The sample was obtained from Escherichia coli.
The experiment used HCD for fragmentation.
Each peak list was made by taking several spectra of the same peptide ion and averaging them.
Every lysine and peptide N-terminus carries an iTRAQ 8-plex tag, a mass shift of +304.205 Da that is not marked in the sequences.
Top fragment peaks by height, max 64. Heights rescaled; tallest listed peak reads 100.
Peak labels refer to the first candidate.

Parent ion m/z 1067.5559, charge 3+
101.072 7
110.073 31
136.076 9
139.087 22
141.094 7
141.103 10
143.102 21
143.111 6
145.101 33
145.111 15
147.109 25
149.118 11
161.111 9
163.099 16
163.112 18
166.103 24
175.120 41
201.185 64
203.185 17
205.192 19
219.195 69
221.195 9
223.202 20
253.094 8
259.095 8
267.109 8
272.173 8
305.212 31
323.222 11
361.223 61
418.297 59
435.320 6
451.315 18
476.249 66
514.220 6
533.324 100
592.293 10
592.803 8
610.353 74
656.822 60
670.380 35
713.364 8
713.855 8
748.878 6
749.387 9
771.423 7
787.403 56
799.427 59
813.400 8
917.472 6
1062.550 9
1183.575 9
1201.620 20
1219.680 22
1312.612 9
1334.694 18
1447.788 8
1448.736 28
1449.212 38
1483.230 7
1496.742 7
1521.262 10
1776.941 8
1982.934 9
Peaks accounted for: 175.120 [y1], 361.223 [y3], 476.249 [y4], 787.403 [y7], 1219.680 [y8], 610.353 [y8(2+)], 1334.694 [y9], 1447.788 [y10], 1201.620 [y19(2+)], 418.297 [b1], 533.324 [b2], 670.380 [b3], 799.427 [b4], 1183.575 [b8], 592.293 [b8(2+)], 1312.612 [b9], 656.822 [b9(2+)], 713.364 [b10(2+)], 1496.742 [b11], 748.878 [b11(2+)], 813.400 [b12(2+)], 771.423 [a4], 253.094 [int(DH)], 259.095 [int(EE)], 267.109 [int(HE)], 514.220 [int(PSAEE)], 101.072 [immonium Q], 110.073 [immonium H], 305.212 [tag ion], 592.803 [b8(2+) isotope], 713.855 [b10(2+) isotope], 749.387 [b11(2+) isotope]
Likeliest peptide: LDHEPSAEEIAEQLDKPVDDVSR
Assignment confidence: 0.99
Matched intensity: 60%
Backbone bonds with an ion: 16 of 22
Protein: RNA polymerase sigma factor RpoS (rpoS, P13445)
Residues: 189-211
Order taken from the database: P5-E8, P17-D19, V21-S22